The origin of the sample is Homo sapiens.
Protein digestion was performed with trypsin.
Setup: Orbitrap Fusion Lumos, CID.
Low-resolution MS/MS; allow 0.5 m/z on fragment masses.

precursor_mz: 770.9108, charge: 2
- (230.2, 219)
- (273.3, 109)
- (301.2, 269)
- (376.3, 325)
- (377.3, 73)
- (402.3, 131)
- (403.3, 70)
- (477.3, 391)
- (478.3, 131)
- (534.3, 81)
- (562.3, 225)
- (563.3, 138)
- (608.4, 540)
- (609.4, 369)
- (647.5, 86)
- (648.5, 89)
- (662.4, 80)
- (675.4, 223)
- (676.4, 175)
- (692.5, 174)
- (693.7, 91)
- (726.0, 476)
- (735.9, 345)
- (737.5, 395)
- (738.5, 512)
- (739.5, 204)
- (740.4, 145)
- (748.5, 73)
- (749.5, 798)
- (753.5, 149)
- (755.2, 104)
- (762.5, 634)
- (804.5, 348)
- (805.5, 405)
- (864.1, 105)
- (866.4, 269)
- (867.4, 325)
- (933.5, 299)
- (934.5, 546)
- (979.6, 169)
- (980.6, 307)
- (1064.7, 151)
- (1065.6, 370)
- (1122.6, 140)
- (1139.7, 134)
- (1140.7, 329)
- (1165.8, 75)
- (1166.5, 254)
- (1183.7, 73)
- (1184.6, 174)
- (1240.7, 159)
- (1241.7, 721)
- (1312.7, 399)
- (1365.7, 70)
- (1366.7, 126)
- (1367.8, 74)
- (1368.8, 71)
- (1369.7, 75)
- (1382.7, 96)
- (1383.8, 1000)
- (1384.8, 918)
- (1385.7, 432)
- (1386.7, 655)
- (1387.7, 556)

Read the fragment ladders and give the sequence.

The precursor m/z of 770.9108 at charge 2+ translates to a neutral mass of 1539.807 Da.

y ladder, starting at 19.018 for water plus a proton, read from the C-terminus:
y1 376.3: +357.3 = K(+229.16)
y2 477.3: +101.0 = T
y3 608.4: +131.1 = M
y4 737.5: +129.1 = E
y5 866.4: +128.9 = E
y6 979.6: +113.2 = L/I
y7 1139.7: +160.1 = C(+57.02)
y8 1240.7: +101.0 = T
From the final y ion to the whole peptide (MH+): 300.1 = A with the terminal +229.16

Reading the b ions from the N-terminus, with a proton (1.007) as the start:
b1 301.2: +300.2 = A with the terminal +229.16
b2 402.3: +101.1 = T
b3 562.3: +160.0 = C(+57.02)
b4 675.4: +113.1 = L/I
b5 804.5: +129.1 = E
b6 933.5: +129.0 = E
b7 1064.7: +131.2 = M
b8 1165.8: +101.1 = T
Last b ion to MH+ minus water: 357.0 = K(+229.16)

With a calculated mass of 1539.804 Da, [+229.1629]-ATC[+57.0215]LEEMTK[+229.1629] is the matched peptide. Note that the steps do not separate L from I.

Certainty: 99%
Assignments: y1 at 376.3; y2 at 477.3; y3 at 608.4; y4 at 737.5; y5 at 866.4; y6 at 979.6; y7 at 1139.7; y8 at 1240.7; b1 at 301.2; b2 at 402.3; b3 at 562.3; b4 at 675.4; b5 at 804.5; b6 at 933.5; b7 at 1064.7; b8 at 1165.8; y7-NH3 at 1122.6; a1 at 273.3; a3 at 534.3; y1 13C at 377.3; y2 13C at 478.3